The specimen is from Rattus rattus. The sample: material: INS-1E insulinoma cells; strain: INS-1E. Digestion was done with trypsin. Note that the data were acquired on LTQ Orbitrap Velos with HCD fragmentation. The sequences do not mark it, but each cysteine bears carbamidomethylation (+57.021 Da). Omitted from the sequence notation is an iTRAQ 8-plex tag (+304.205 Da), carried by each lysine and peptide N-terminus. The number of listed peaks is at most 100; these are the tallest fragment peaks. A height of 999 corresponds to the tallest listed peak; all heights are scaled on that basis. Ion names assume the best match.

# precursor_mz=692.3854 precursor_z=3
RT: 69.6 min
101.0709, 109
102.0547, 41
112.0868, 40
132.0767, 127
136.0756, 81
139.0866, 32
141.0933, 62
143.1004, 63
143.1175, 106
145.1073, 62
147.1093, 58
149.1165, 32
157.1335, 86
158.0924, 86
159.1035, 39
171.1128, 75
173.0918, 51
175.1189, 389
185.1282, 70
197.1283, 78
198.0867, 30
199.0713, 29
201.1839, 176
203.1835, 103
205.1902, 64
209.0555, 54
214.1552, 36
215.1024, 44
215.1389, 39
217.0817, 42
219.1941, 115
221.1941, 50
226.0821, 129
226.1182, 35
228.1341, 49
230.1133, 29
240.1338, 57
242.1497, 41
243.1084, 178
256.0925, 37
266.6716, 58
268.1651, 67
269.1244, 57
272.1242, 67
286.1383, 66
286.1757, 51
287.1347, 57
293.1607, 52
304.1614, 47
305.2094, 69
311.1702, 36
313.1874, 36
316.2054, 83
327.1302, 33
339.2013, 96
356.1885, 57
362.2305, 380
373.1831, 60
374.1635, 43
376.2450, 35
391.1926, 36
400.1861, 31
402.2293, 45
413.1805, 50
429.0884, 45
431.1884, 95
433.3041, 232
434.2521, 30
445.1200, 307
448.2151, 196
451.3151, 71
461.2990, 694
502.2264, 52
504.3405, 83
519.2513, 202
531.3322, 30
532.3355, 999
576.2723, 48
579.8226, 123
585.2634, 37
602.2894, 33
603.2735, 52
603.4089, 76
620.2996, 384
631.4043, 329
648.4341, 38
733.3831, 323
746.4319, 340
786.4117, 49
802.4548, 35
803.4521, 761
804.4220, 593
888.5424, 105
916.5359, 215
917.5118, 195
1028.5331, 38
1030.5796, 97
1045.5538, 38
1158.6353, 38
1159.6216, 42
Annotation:
ion	m/z
y1 +R	175.1189
y2 +E	304.1614
y3 +S	391.1926
y4 +G	448.2151
y5 +A	519.2513
y6 +T	620.2996
y7 +I	733.3831
y8 +A	804.4220
y9 +L	917.5118
y10 +Q	1045.5538
y11 +N	1159.6216
b1 +G	362.2305
b2 +V	461.2990
b3 +A	532.3355
b4 +V	631.4043
b5 +D	746.4319
b6 +G	803.4521
b7 +L	916.5359
b8 +N	1030.5796
b9 +Q	1158.6353
y1-17	158.0924
y2-17	287.1347
y3-18	373.1831
y3-17	374.1635
y4-17	431.1884
y5-17	502.2264
y6-18	602.2894
y6-17	603.2735
y8-18	786.4117
y10-17	1028.5331
a2	433.3041
a3	504.3405
a4	603.4089
a7	888.5424
internal-VA-28	143.1175
internal-LA-28	157.1335
internal-VA	171.1128
internal-TA	173.0918
internal-LA	185.1282
internal-IT-18	197.1283
internal-SE-18	199.0713
internal-QL-28	214.1552
internal-VD	215.1024
internal-IT	215.1389
internal-SE	217.0817
internal-LN	228.1341
internal-TAG	230.1133
internal-QL	242.1497
internal-NQ	243.1084
internal-AIT-18	268.1651
internal-VDG	272.1242
internal-AVD	286.1383
internal-AIT	286.1757
internal-QLA	313.1874
internal-LNQ	356.1885
internal-DGLN	400.1861
imm(Q)	101.0709
imm(E)	102.0547
imm(R-17)	112.0868
intact tag	305.2094
First choice: GVAVDGLNQLAITAGSER [confident]
PTMs: only the fixed ones
Formula: C81[13C]7H151N26[15N]O30
Calculated mass: 2074.1325 Da
Precursor error: +0.9 ppm
Cleavages seen: 17 of 17
From protein: WD repeat domain 36 (Wdr36, F1MA04)
Residues: 491-508
Precursor neutral mass: 2074.134 Da